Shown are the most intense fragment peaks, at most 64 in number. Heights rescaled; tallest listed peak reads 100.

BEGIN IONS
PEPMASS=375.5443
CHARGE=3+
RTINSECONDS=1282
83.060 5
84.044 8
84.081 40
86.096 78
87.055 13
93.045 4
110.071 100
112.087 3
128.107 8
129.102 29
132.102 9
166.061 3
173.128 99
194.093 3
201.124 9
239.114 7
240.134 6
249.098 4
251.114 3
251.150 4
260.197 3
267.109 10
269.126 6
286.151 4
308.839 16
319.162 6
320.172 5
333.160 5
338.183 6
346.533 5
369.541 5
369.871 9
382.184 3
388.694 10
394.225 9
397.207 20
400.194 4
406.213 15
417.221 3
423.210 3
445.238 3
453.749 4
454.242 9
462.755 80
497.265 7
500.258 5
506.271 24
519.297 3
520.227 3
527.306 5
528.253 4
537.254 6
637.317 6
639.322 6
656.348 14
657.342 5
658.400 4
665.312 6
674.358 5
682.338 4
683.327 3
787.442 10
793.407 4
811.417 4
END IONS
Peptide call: SLHERNQKL, probability 99%
Modifications: none
Formula: C47H81N17O15
Bonds covered: 6 of 8
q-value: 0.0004
Stretches of unproven order: R5-Q7
Matched peaks: {"imm H": 110.071, "a2": 173.128, "y7^2": 462.755, "imm L/I": 86.096, "imm K-17": 84.081, "y7^3": 308.839, "imm N": 87.055, "y6": 787.442, "internal-HE": 267.109, "y1": 132.102, "b2": 201.124, "y7-17^2": 454.242, "y6^2": 394.225, "precursor-17^3": 369.871, "imm E-18": 84.044, "b8^2": 497.265, "internal-HE-28": 239.114, "internal-HERN": 537.254, "b3": 338.183, "precursor-18^3": 369.541, "b3-18": 320.172, "internal-RNQK": 527.306, "y8^3": 346.533, "internal-ERN": 400.194, "internal-LH": 251.150, "y5": 658.400, "internal-ER": 286.151, "internal-ERNQ": 528.253, "y7-18^2": 453.749, "internal-HE-18": 249.098, "y2": 260.197, "internal-ERN-18": 382.184, "imm R-17": 112.087, "internal-HER": 423.210, "y8^2": 519.297}

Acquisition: Biological source: Homo sapiens. The analysis was done without digesting the sample with a protease. For these measurements the instrument was Orbitrap Fusion and fragmentation was done by HCD.